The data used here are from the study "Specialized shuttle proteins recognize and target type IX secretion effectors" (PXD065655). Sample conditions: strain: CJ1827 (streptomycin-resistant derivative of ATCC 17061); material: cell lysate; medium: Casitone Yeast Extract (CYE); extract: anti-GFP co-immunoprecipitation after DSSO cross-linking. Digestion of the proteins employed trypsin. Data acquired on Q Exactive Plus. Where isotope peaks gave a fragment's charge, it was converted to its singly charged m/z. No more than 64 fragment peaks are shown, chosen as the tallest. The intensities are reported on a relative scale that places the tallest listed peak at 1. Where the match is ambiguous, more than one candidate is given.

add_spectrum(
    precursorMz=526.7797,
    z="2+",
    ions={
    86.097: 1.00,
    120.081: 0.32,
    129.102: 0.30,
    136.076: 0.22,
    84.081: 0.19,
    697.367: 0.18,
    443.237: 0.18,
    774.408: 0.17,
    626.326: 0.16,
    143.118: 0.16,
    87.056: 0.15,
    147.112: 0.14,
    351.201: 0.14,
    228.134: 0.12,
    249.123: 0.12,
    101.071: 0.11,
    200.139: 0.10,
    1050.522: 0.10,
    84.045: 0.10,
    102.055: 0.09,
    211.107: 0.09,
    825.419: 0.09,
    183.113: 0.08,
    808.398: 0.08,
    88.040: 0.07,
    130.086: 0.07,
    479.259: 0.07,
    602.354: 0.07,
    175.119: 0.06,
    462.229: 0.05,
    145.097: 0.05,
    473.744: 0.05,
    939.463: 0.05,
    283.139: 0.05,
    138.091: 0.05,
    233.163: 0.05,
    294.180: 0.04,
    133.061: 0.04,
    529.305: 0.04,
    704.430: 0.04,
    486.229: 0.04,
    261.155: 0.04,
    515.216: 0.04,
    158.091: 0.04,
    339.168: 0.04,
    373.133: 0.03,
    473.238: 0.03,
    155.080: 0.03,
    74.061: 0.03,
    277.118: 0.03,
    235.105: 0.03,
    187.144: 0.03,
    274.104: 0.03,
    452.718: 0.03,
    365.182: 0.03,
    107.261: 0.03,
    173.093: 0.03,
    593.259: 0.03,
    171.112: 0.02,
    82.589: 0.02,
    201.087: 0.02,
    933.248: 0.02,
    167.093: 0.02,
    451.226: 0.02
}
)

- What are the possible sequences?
  1) LNQAFQGFK (very high, 99%)

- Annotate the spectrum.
  imm(L/I) = 86.097; imm(F) = 120.081; y1-H2O = 129.102; imm(K-NH3) = 84.081; y6 = 697.367; y5 = 626.326; imm(N) = 87.056; y1 = 147.112; y3 = 351.201; b2 = 228.134; imm(Q) = 101.071; a2 = 200.139; imm(Q-NH3) = 84.045; b2-NH3 = 211.107; y7 = 825.419; y7-NH3 = 808.398; y1-NH3 = 130.086; y4 = 479.259; y4-NH3 = 462.229; y8 = 939.463; y2 = 294.180; b3-NH3 = 339.168